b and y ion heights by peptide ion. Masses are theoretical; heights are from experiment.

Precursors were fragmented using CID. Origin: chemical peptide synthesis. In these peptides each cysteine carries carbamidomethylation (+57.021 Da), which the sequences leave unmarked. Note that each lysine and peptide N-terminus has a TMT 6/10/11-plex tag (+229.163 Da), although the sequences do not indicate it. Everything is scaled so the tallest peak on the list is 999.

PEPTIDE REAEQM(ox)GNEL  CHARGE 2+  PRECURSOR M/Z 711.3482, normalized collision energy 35
515.314	77	b2
524.258	77	b7++
581.280	230	b8++
586.351	77	b3
645.801	999	b9++
843.452	77	b5

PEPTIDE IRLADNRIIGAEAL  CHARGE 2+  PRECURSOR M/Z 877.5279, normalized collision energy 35
499.355	30	b2
534.827	40	b7++
591.369	20	b8++
647.911	20	b9++
676.422	30	b10++
683.477	30	b4
706.404	20	y13++
711.941	30	b11++
776.462	270	b12++
798.503	999	b5
811.981	460	b13++
842.509	20	y8
912.546	10	b6
956.552	939	y9
1071.579	20	y10
1142.616	20	y11
1255.700	30	y12

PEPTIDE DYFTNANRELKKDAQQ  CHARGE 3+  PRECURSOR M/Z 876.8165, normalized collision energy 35
345.197	166	b1
606.304	55	b8++
644.903	111	y7++
670.825	111	b9++
756.377	999	b4
818.457	277	y5
844.496	166	y10++
905.996	55	b11++
937.036	55	y12++
987.560	111	y13++
1055.500	111	b7
1061.094	111	y14++
1142.626	500	y15++
1177.657	55	b14++

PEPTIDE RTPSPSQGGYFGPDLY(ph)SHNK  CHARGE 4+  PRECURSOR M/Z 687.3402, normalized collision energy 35
314.192	80	y3++
336.206	20	b4++
357.513	20	y6+++
357.708	70	y4++
376.276	160	y1
386.271	10	b1
428.248	50	b6++
447.213	20	y9+++
479.223	40	y5++
487.319	30	b2
490.319	320	y2
492.277	50	b7++
496.236	30	y10+++
520.788	40	b8++
535.765	410	y6++
549.299	90	b9++
550.590	30	y11+++
569.597	30	y12+++
584.372	30	b3
588.605	30	y13+++
593.279	40	y7++
627.378	140	y3
630.830	200	b10++
631.291	150	y14+++
641.805	120	y8++
660.301	140	y15+++
670.316	220	y9++
671.404	290	b4
704.365	220	b11++
714.410	120	y4
721.663	20	y17+++
732.875	320	b12++
743.850	260	y10++
753.014	90	b18+++
754.014	40	y18+++
768.457	40	b5
781.402	30	b13++
787.697	20	y19+++
791.028	200	b19+++
825.382	50	y11++
838.915	999	b14++
853.893	40	y12++
855.489	40	b6
882.403	50	y13++
895.457	170	b15++
946.432	10	y14++
957.439	20	y5
983.547	20	b7
989.949	10	y15++
1016.972	170	b16++
1038.475	20	y16++
1040.569	20	b8
1060.488	50	b17++
1070.523	20	y6
1097.590	10	b9
1130.517	10	y18++
1185.550	10	y7
1260.653	20	b10
1282.603	10	y8

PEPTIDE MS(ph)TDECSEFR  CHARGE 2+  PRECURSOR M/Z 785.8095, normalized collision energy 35
322.187	500	y2
361.211	140	b1
414.171	20	y6++
451.230	50	y3
471.685	50	y7++
522.209	20	y8++
528.209	120	b2
538.262	100	y4
605.708	100	y9++
629.257	70	b3
698.293	500	y5
744.284	539	b4
827.335	999	y6
873.326	180	b5
942.362	150	y7
1033.357	70	b6
1043.410	609	y8
1120.389	20	b7
1210.408	80	y9
1249.432	150	b8
1396.500	80	b9